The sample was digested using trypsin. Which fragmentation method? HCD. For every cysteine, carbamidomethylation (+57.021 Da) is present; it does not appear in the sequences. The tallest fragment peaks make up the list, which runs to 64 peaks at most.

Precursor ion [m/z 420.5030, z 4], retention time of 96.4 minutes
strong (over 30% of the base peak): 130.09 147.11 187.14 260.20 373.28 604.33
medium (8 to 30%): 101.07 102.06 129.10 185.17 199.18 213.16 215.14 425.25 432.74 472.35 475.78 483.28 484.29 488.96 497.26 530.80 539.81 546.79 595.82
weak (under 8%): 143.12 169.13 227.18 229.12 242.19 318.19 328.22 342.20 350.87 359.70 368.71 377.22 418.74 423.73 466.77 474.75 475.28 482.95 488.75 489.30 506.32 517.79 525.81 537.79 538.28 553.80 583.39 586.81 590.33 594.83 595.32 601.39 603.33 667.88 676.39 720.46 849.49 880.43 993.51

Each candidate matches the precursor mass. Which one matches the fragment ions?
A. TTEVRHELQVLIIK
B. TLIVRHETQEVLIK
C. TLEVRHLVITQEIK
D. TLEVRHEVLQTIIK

(B)
Matched b and y ion counts: 4 for A, 17 for B, 7 for C and 8 for D.

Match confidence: very high
Matched peaks:
| m/z | ion |
|---|---|
| 101.07 | Imm-Q |
| 102.06 | Imm-E |
| 129.10 | y1-H2O |
| 130.09 | y1-NH3 |
| 147.11 | y1 |
| 185.17 | internal-IV-CO |
| 187.14 | y3^2+ |
| 199.18 | internal-LI-CO |
| 213.16 | internal-IV |
| 215.14 | b2 |
| 227.18 | internal-LI |
| 229.12 | internal-EV |
| 242.19 | y2-H2O |
| 260.20 | y2 |
| 328.22 | b3 |
| 342.20 | internal-EVL |
| 373.28 | y3 |
| 425.25 | b7^2+ |
| 466.77 | b8-H2O^2+ |
| 472.35 | y4 |
| 475.78 | b8^2+ |
| 488.96 | y12^3+ |
| 506.32 | internal-IVRH |
| 530.80 | b9-H2O^2+ |
| 539.81 | b9^2+ |
| 583.39 | b5 |
| 595.32 | b10-H2O^2+ |
| 595.82 | b10-NH3^2+ |
| 601.39 | y5 |
| 604.33 | b10^2+ |
| 667.88 | y11-NH3^2+ |
| 676.39 | y11^2+ |
| 720.46 | b6 |
| 849.49 | b7 |